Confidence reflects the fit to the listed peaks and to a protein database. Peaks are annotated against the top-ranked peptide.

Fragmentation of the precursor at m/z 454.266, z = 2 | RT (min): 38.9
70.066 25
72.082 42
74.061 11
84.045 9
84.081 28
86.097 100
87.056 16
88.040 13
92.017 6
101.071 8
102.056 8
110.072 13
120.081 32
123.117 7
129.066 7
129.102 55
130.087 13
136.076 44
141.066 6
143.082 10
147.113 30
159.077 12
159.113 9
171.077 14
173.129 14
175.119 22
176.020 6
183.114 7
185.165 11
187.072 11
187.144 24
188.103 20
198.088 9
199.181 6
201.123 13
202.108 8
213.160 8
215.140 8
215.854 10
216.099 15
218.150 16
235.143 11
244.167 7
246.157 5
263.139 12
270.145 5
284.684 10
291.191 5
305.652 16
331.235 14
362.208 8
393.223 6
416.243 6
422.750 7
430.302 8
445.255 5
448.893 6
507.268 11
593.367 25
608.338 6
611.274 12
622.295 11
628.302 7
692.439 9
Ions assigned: {"imm. V": 72.082, "imm. T": 74.061, "imm. K-NH3": 84.081, "imm. L/I": 86.097, "a1": 87.056, "y1-H2O": 129.102, "y1-NH3": 130.087, "imm. Y": 136.076, "y1": 147.113, "int VL-CO": 185.165, "a2": 188.103, "b2-H2O": 198.088, "y2-NH3": 201.123, "int VL": 213.160, "b2": 216.099, "y2": 218.150, "int VY-CO": 235.143, "int VY": 263.139, "y3": 331.235, "int VYV": 362.208, "y4": 430.302, "y5": 593.367, "y6": 692.439}
Assignment: NTVYVLAK
How sure: 0.99
Intensity explained: 55%
Bond coverage: 6 of 7

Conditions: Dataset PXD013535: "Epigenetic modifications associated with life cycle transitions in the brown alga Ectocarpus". Sample: Ectocarpus siliculosus. Digestion of the proteins employed trypsin. Which instrument and fragmentation? Q Exactive HF-X and HCD.